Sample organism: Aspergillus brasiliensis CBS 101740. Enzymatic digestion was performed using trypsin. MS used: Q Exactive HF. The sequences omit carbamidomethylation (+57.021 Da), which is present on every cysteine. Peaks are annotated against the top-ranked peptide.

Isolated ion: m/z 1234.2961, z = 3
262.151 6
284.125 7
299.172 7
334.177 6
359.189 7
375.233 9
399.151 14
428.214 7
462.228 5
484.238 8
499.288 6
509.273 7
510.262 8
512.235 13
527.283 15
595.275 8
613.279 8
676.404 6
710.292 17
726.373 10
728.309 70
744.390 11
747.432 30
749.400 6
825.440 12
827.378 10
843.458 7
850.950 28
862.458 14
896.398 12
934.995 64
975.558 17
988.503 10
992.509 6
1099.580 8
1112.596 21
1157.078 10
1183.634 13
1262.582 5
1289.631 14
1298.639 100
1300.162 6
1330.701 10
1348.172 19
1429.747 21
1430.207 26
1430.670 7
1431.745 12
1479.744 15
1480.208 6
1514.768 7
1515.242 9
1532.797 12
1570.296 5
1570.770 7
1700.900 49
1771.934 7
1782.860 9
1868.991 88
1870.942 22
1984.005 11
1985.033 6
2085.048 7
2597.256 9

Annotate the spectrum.
y25++ 1298.639, y18+ 1868.991, y18++ 934.995, y16+ 1700.900, y7+ 747.432, y16++ 850.950, y10+ 1112.596, y26++ 1348.172, y9+ 975.558, b6-H2O+ 527.283, PADD internal 399.151, y25-H2O++ 1289.631, y8+ 862.458, PADDL internal 512.235, y11+ 1183.634, y13+ 1431.745, b9-H2O+ 825.440, y14+ 1532.797, y19+ 1984.005, b8+ 744.390, y12+ 1330.701, b8-H2O+ 726.373, y22++ 1157.078, b10-H2O+ 988.503, y3+ 375.233, PADDLT internal 613.279, y21++ 1099.580, PAD internal 284.125, y29++ 1514.768, b4+ 359.189, VQA internal 299.172, b9+ 843.458, y17+ 1771.934, y20+ 2085.048, b5-H2O+ 428.214, y6+ 676.404, AVY internal 334.177, y2+ 262.151, y19++ 992.509, y30-NH3++ 1570.296

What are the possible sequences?
GSITSVQAVYVPADDLTDPAPATTFAHLDATTVLSR - 99%

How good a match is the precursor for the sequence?
m/z calculated: 1234.2950. Resulting error: +0.9 ppm.

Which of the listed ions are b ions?
b4, b8 and b9.

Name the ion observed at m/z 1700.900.
The ion observed at m/z 1700.900 is y16+. It represents the last 16 residues (PATTFAHLDATTVLSR), charge 1+.